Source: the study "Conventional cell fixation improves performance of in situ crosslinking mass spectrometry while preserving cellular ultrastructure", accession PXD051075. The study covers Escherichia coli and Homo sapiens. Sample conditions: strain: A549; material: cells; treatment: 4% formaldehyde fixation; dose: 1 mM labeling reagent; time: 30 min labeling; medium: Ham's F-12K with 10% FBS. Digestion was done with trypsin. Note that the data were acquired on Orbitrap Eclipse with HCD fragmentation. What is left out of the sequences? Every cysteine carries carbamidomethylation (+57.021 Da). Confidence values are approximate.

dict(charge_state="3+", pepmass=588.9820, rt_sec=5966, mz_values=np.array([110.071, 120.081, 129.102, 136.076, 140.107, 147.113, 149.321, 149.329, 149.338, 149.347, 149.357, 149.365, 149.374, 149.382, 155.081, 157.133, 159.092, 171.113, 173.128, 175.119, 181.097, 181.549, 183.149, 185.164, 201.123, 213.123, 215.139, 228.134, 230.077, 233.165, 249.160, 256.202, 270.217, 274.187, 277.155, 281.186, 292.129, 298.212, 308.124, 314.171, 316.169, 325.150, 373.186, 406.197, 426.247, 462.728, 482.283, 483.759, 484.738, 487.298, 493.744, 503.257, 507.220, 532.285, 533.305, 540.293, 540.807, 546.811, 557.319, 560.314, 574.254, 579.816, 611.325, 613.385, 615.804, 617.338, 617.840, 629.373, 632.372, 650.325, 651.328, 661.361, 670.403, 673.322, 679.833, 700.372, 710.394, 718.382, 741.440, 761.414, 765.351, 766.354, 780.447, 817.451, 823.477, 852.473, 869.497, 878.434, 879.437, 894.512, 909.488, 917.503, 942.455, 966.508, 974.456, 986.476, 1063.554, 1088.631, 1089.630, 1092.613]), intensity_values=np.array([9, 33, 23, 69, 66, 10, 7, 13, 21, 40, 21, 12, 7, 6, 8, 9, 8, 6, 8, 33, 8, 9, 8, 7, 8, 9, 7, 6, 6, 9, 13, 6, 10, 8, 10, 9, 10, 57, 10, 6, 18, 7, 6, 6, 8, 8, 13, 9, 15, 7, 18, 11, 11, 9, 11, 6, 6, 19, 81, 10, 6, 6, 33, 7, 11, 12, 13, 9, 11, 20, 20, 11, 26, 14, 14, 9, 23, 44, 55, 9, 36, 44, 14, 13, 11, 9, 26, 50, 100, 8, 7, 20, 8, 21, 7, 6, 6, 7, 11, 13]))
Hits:
1. MK[Propionyl]EEVPTALVEAHVR (confidence 0.40)
Observed mass: 1763.924 Da
Assignments: y5 611.325; y1 175.119; y6 710.394; y10++ 546.811; b2 316.169; b5 673.322; y4 482.283; y10 1092.613; y14++ 817.451; y7 823.477; immonium H 110.071; y2 274.187; b8 942.455; b8-H2O++ 462.728; y8 894.512; b4 574.254